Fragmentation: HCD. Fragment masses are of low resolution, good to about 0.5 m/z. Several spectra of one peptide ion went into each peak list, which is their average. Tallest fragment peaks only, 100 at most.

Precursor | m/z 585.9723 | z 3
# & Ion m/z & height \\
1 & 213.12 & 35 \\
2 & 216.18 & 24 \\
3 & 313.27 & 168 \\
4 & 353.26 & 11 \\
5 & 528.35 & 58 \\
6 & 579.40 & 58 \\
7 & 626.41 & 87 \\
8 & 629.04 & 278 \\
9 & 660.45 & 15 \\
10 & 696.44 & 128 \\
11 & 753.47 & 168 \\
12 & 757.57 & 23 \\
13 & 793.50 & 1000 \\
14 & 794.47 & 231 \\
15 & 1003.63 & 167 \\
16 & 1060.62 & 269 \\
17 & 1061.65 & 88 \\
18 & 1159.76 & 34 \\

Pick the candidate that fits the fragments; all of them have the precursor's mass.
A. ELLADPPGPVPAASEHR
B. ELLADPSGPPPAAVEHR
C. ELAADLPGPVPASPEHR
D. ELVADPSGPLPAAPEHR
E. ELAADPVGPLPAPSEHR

E

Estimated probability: 0.99
Fragment annotation:
* 793.50 = y7
* 629.04 = y12^2
* 1060.62 = y10 or b11
* 794.47 = y7 iso1
* 313.27 = y5^2
* 753.47 = b8
* 1003.63 = y9
* 696.44 = y6 or b7
* 528.35 = y4
* 579.40 = b6-18
* 1159.76 = y11
* 757.57 = y15^2